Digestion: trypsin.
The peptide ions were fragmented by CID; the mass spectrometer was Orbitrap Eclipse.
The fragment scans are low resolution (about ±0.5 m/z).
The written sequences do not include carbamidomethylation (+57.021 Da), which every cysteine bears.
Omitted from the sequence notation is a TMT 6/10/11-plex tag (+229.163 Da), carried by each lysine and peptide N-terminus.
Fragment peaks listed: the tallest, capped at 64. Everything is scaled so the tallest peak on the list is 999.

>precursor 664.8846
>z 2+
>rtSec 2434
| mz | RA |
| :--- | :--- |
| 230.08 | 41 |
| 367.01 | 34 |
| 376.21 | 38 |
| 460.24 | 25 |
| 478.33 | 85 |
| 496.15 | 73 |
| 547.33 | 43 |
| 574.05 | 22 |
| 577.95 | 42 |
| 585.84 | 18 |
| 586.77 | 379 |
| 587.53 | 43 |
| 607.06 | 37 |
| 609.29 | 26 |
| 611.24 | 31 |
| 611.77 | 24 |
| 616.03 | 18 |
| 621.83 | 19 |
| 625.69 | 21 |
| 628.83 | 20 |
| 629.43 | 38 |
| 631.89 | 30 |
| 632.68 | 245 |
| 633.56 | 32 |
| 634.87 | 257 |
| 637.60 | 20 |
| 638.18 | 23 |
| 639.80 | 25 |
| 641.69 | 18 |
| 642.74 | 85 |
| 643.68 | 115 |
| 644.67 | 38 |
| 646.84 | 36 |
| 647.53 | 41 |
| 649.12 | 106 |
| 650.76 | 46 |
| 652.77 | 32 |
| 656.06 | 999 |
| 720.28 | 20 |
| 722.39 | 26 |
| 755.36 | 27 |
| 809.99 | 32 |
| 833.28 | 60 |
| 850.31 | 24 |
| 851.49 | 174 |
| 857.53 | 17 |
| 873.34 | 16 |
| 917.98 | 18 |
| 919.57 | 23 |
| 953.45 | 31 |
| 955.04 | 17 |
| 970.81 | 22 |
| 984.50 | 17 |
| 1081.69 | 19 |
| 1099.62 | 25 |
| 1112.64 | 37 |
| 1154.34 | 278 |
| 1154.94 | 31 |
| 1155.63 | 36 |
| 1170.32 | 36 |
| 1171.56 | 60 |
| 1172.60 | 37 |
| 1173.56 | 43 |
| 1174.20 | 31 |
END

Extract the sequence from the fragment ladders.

Precursor neutral mass is 1327.755 Da (m/z 664.8846, charge state 2+).

b ions read from the N-terminal end; the starting point is a proton (1.007):
b1 367.01: +366.00 = H with the terminal +229.16
b2 496.15: +129.14 = E
b3 609.29: +113.14 = L/I
b4 722.39: +113.10 = L/I
b5 851.49: +129.10 = E
b7 1154.34: +302.85 = a gap consistent with F + R, or M(+15.99) + R
Gap between the last b ion and the whole peptide (MH+, less water): 156.41 = R

These singly charged ions give only part of the sequence: HELLE<gap 302.85>R. Any L could be I.

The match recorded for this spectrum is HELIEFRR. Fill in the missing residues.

FR accounts for the 302.85 gap (calc. 303.170).
The peptide's calculated mass is 1327.756 Da.

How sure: 95%
Marked peaks: 367.01 = b1; 478.33 = y3; 496.15 = b2; 607.06 = y4; 609.29 = b3; 656.06 = precursor-H2O²⁺; 722.39 = b4; 851.49 = b5; 1154.34 = b7